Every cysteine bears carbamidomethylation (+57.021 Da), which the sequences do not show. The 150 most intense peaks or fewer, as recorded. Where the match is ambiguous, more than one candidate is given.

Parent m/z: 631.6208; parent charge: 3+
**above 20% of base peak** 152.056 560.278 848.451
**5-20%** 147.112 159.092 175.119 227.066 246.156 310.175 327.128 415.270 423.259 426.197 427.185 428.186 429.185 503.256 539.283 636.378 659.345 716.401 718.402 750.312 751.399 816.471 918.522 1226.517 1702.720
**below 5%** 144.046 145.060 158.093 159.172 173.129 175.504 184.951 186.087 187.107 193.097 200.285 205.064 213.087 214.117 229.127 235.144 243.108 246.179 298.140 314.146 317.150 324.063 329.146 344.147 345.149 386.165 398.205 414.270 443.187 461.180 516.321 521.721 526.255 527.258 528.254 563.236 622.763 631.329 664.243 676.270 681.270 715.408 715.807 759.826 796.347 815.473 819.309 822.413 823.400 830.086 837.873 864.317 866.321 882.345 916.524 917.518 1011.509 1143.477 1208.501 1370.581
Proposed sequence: GANAM(+15.99)GYSNYPDNVIYK - 99%
Molecular formula: C83H121N21O28S
Calculated monoisotopic mass: 1891.8411 Da
Precursor error: -0.3 ppm
Matched intensity: 37%
Cleavages seen: 11 of 16
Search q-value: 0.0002
Neutral mass: 1891.841 Da
What each peak is: 147.112: y1 | 310.175: y2 | 423.259: y3 | 636.378: y5 | 751.399: y6 | 848.451: y7 | 1011.509: y8 | 243.108: b3 | 314.146: b4 | 461.180: b5 | 681.270: b7 | 882.345: b9 | 664.243: b7-NH3 | 327.128: int(PDN) | 329.146: int(DNV) | 426.197: int(PDNV) | 539.283: int(PDNVI)

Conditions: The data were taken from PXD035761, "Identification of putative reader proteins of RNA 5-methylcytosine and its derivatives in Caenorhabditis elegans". The material is from Caenorhabditis elegans. Conditions of this sample: material: whole worm lysate, RNA bait pulldown; time: gravid adult; medium: NGM plates with E. coli HB101. Digestion: trypsin. Analysis was carried out on Q Exactive. Multiply charged fragments may be listed at their singly charged m/z, since the data were charge-deconvoluted.